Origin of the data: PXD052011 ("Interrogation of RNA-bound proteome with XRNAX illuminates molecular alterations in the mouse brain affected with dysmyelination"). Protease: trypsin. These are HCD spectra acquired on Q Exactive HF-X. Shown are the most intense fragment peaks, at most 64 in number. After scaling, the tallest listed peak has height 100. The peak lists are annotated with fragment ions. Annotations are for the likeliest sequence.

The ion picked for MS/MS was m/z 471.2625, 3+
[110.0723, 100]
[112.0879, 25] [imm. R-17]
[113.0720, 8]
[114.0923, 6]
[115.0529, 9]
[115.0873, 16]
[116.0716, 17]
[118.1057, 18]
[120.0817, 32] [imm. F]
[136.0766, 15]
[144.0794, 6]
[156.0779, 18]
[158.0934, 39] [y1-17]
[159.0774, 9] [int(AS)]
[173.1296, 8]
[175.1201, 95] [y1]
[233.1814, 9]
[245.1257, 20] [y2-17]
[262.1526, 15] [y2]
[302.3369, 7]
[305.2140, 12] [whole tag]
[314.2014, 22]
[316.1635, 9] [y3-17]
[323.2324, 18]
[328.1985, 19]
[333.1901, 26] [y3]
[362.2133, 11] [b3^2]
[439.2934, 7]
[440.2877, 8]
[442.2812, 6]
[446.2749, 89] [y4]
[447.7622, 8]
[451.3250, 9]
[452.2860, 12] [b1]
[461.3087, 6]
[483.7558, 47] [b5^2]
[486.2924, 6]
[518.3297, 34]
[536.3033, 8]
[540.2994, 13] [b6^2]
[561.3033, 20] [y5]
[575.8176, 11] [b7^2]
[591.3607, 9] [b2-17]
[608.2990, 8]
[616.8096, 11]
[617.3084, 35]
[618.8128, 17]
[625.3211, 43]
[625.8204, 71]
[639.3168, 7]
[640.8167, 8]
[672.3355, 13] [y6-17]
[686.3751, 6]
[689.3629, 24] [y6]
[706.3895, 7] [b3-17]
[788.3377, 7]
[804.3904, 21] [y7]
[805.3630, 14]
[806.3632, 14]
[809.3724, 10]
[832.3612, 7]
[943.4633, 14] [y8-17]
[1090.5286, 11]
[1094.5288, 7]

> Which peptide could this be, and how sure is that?
  [+304.2071]-FRDQDLASR, 99%